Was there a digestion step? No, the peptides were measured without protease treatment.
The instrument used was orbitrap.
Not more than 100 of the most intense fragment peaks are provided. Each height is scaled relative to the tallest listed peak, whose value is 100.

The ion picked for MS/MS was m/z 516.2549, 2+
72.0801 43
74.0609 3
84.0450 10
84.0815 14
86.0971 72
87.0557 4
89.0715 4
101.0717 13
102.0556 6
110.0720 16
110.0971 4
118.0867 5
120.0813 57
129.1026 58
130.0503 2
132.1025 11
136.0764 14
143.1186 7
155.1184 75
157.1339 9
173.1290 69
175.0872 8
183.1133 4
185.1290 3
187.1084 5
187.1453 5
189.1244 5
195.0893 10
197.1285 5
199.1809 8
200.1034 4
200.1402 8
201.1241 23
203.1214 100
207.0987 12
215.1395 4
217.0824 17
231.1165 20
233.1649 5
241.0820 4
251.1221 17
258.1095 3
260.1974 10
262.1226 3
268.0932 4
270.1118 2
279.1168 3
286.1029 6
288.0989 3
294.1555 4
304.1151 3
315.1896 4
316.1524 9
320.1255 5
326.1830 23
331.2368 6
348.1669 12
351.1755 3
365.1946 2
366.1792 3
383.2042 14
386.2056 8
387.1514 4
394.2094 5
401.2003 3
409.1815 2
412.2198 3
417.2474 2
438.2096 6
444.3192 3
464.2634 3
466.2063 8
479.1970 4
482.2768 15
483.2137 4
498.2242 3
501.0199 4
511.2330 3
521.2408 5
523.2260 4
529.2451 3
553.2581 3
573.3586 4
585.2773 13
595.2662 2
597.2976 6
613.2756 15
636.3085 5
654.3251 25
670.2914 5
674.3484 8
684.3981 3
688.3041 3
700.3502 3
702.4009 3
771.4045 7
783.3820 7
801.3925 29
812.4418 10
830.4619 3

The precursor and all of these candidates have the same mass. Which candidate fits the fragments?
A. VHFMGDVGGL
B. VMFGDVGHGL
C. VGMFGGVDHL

B fits best.

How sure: firm, 99%
Marked peaks: 72.0801 Imm-V | 86.0971 Imm-L/I | 110.0720 Imm-H | 120.0813 Imm-F | 132.1025 y1 | 189.1244 y2 | 195.0893 internal GH | 203.1214 a2 | 231.1165 b2 | 251.1221 internal MF-CO | 279.1168 internal MF | 294.1555 internal VGH | 320.1255 internal FGD | 326.1830 y3 | 365.1946 y4-H2O | 383.2042 y4 | 401.2003 y8++ | 409.1815 internal DVGH | 482.2768 y5 | 597.2976 y6 | 636.3085 y7-H2O | 654.3251 y7 | 783.3820 y8-H2O | 801.3925 y8